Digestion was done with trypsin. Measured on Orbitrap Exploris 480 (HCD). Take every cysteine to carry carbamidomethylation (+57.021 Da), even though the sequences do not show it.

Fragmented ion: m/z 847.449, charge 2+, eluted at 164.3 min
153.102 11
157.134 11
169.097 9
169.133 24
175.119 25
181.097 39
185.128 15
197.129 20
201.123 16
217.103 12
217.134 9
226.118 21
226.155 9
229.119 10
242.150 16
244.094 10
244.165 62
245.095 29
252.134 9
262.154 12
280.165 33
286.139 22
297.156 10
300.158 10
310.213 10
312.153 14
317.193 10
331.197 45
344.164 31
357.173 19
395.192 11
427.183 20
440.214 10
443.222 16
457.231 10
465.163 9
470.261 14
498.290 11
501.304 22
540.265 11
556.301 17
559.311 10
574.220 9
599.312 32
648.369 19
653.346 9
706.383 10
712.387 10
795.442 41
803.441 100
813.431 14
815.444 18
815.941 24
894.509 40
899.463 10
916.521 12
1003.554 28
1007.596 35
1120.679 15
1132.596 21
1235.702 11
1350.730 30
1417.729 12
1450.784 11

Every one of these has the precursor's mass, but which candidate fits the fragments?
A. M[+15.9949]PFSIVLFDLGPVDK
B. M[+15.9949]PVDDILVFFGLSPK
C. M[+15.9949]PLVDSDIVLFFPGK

M[+15.9949]PVDDILVFFGLSPK, listed as B.

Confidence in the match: almost certain, 99%
Identified fragments:
* 244.165 = y2
* 331.197 = y3
* 795.442 = y7
* 894.509 = y8
* 181.097 = b2-CH4SO
* 1007.596 = y9
* 280.165 = b3-CH4SO
* 344.164 = b3
* 1350.730 = y12
* 245.095 = b2
* 815.941 = precursor-CH4SO^2 13C
* 501.304 = y5
* 427.183 = int(PVDD)
* 648.369 = y6
* 815.444 = precursor-CH4SO^2
* 1120.679 = y10
* 312.153 = int(PVD)
* 217.103 = a2
* 395.192 = b4-CH4SO
* 1235.702 = y11
* 540.265 = int(PVDDI)
* 457.231 = int(DDIL)
* 899.463 = b8
* 226.155 = y2-H2O
* 574.220 = b5
* 653.346 = int(PVDDIL)
Looks chimeric with: ADVALVEIGGTVGDIESLPFLEAAR (3+), giving y1 175.119, b3 286.139, y3 317.193, b5 470.261, y7 803.441, y8 916.521, y9 1003.554, y10 1132.596, y13 1417.729